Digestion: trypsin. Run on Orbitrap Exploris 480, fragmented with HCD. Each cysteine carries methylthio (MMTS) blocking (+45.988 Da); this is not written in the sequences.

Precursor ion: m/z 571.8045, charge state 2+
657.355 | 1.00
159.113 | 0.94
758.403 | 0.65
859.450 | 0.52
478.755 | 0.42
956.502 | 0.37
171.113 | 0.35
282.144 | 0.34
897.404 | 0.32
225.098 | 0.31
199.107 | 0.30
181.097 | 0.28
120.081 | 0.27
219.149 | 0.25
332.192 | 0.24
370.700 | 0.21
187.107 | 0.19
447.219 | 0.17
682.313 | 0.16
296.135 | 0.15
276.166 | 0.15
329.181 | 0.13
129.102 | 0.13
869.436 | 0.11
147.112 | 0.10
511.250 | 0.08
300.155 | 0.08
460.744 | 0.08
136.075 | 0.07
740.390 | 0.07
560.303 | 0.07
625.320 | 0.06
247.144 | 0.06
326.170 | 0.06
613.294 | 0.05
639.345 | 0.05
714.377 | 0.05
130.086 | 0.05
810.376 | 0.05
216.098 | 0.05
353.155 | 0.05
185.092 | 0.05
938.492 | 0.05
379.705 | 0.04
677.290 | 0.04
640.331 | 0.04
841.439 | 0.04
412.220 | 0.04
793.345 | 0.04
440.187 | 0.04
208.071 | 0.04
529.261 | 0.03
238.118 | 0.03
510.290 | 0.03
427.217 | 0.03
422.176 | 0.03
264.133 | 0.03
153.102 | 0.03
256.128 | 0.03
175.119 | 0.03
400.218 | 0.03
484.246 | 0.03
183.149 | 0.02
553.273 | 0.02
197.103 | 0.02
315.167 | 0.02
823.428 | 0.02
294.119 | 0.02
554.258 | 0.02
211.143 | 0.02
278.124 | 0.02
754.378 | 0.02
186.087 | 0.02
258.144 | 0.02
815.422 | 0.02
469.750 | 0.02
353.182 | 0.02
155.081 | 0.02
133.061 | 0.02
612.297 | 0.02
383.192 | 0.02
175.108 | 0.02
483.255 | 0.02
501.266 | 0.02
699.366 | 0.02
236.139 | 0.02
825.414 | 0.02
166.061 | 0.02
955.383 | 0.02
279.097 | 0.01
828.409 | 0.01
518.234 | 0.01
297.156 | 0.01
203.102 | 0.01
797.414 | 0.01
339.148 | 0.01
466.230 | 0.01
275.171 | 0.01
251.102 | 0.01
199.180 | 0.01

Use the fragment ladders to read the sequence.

A precursor at m/z 571.8045 with charge 2+ means a neutral mass of 1141.594 Da.

y fragments, read from the C-terminus, starting with one water and one proton (19.018):
y1 147.112: +128.094 = K
y2 275.171: +128.059 = Q
y3 332.192: +57.021 = G
y4 447.219: +115.027 = D
y5 560.303: +113.084 = L/I
y6 657.355: +97.052 = P
y7 758.403: +101.048 = T
y8 859.450: +101.047 = T
y9 956.502: +97.052 = P
From the last y ion to the intact peptide (MH+): 186.10 = a mass that would fit S + V

The steps fix [186.10]PTTPLDGQK, where a mass stands for residues that they leave open. Mass does not tell L from I, so L stands for either.

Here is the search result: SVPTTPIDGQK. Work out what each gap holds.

186.10 = SV (calculated 186.100)
The whole peptide comes to 1141.598 Da, against 1141.594 measured.

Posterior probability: 0.99
Assigned peaks: 147.112 -> y1 +K; 275.171 -> y2 +Q; 332.192 -> y3 +G; 447.219 -> y4 +D; 560.303 -> y5 +I; 657.355 -> y6 +P; 329.181 -> y6²⁺; 758.403 -> y7 +T; 379.705 -> y7²⁺; 859.450 -> y8 +T; 956.502 -> y9 +P; 478.755 -> y9²⁺; 187.107 -> b2 +SV; 129.102 -> y1-H2O; 130.086 -> y1-NH3; 258.144 -> y2-NH3; 315.167 -> y3-NH3; 639.345 -> y6-H2O; 640.331 -> y6-NH3; 740.390 -> y7-H2O; 370.700 -> y7-H2O²⁺; 841.439 -> y8-H2O; 938.492 -> y9-H2O; 469.750 -> y9-H2O²⁺; 159.113 -> a2; 171.113 -> internal PT-CO; 175.108 -> internal TT-CO; 181.097 -> internal PT-H2O; 183.149 -> internal PI-CO; 185.092 -> internal TT-H2O; 186.087 -> internal GQ; 199.107 -> internal PT; 203.102 -> internal TT; 211.143 -> internal PI; 282.144 -> internal PTT-H2O; 300.155 -> internal PTT; 326.170 -> internal PID; 383.192 -> internal PIDG; 427.217 -> internal TPID; 510.290 -> internal PTTPI; 511.250 -> internal PIDGQ; 625.320 -> internal PTTPID